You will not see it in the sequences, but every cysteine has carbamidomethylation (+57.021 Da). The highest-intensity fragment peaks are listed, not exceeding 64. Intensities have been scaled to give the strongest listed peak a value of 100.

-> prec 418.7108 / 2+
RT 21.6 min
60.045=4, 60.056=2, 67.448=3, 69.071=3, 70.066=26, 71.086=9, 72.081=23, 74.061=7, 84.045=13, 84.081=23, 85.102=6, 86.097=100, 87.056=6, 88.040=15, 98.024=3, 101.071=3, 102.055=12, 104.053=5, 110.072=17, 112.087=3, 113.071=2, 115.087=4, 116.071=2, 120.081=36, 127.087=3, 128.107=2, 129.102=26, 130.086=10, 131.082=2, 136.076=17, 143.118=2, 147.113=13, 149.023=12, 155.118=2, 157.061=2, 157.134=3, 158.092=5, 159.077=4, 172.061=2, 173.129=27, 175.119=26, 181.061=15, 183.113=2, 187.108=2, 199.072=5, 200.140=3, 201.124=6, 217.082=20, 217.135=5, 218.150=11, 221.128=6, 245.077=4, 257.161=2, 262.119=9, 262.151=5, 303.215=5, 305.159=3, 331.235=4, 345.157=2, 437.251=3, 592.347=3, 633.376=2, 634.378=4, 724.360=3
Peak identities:
y1: 147.113
y2: 218.150
y3: 331.235
y6: 592.347
b2: 245.077
y1-18: 129.102
y1-17: 130.086
y2-18: 200.140
y2-17: 201.124
a1: 88.040
a2: 217.082
internal GGF: 262.119
immonium E-18: 84.045
immonium K-17: 84.081
immonium L/I: 86.097
immonium E: 102.055
immonium F: 120.081
Interpretation: DEGGFLAK
Match probability: 90%
Runners-up: none in contention
Modifications: none
Elemental formula: C37H57N9O13
Calculated mass: 835.4076 Da
Mass error: -0.6 ppm
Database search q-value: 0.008
Measured neutral mass: 835.407 Da
Residues whose order the peaks leave open: D1-E2, G3-F5

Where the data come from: Enzyme: trypsin. Method used for fragmentation: HCD.